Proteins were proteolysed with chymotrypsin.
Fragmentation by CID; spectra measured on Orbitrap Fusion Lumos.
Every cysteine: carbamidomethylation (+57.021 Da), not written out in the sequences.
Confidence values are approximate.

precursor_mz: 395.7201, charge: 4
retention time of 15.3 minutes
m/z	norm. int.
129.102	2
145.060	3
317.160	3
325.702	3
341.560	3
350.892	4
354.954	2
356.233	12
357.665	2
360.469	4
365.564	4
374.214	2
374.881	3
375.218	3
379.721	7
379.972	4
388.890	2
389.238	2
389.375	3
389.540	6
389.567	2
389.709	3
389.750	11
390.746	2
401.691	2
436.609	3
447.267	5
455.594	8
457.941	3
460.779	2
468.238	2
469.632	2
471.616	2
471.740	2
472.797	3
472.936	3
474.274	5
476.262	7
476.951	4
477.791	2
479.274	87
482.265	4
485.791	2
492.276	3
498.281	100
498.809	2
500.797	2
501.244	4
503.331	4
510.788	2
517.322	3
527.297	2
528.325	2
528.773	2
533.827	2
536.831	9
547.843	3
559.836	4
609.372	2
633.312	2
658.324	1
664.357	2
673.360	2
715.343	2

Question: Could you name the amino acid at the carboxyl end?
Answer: Tyrosine (Y)

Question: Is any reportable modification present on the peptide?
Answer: Yes; oxidation on M4.

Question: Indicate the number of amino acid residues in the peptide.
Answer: 14 residues.

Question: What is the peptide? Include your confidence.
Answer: SGAM[Oxidation]VPKDKAIKRY [confident]

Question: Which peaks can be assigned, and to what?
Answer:
325.70 y5^2
389.75 y6^2 +K
447.27 y7^2 +D
559.84 y9^2 +PK
609.37 y10^2 +V
455.59 y11^3 +M[Oxidation]
479.27 y12^3 +A
498.28 y13^3 +G
145.06 b2 +SG
401.69 b8^2
379.72 prec-64^4
379.97 prec-64^4 M+1

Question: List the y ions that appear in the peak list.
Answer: y5, y6, y7, y9, y10, y11, y12 and y13.

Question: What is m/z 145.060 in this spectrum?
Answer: The ion b2 accounts for m/z 145.060: the first 2 residues (SG), charge 1+.

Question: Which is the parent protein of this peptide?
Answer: 40S ribosomal protein S26 (CHLRE_16g682300v5, A0A2K3CV04), residues 26 to 39.